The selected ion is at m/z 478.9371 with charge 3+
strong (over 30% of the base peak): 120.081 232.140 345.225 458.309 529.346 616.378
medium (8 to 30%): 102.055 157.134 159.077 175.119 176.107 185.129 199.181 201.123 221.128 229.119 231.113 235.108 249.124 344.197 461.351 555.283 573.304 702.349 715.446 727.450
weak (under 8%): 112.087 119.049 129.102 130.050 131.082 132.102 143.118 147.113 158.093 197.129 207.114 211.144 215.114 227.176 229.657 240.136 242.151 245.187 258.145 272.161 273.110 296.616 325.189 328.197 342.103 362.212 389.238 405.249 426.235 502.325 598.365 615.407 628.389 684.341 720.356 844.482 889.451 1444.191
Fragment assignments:
- y1+, 175.119
- y2+, 232.140
- y3+, 345.225
- y4+, 458.309
- y4++, 229.657
- y5+, 529.346
- y6+, 616.378
- y7+, 715.446
- y8+, 844.482
- b2+, 249.124
- b7+, 720.356
- y1-NH3+, 158.093
- y2-NH3+, 215.114
- y3-NH3+, 328.197
- y6-H2O+, 598.365
- b2-H2O+, 231.113
- b3-H2O+, 344.197
- b6-H2O+, 573.304
- b7-H2O+, 702.349
- a2+, 221.128
- internal GT-CO, 131.082
- internal LA-CO, 157.134
- internal GT, 159.077
- internal LA, 185.129
- internal LL-CO, 199.181
- internal EV-CO, 201.123
- internal LL, 227.176
- internal EV, 229.119
- internal VSA-H2O, 240.136
- internal LAG, 242.151
- internal VSA, 258.145
- internal SAL, 272.161
- Imm-E, 102.055
- Imm-R-NH3, 112.087
- Imm-F, 120.081
Interpretation: FTLAGTEVSALLGR
Est. probability: 0.99
Calculated monoisotopic mass: 1433.7878 Da
Mass error: +1.1 ppm
Matched intensity: 78%
Cleavages seen: 9 of 13
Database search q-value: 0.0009
From protein: ATP synthase subunit beta 1 (atpD1, Q2STE9)
Position in protein: 251-264
Organism: Burkholderia thailandensis
Neutral mass: 1433.789 Da
Order taken from the database: F1-T2, L3-T6

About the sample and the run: The study's record names Homo sapiens and Burkholderia thailandensis. Cleaved with trypsin. Recorded on Q Exactive.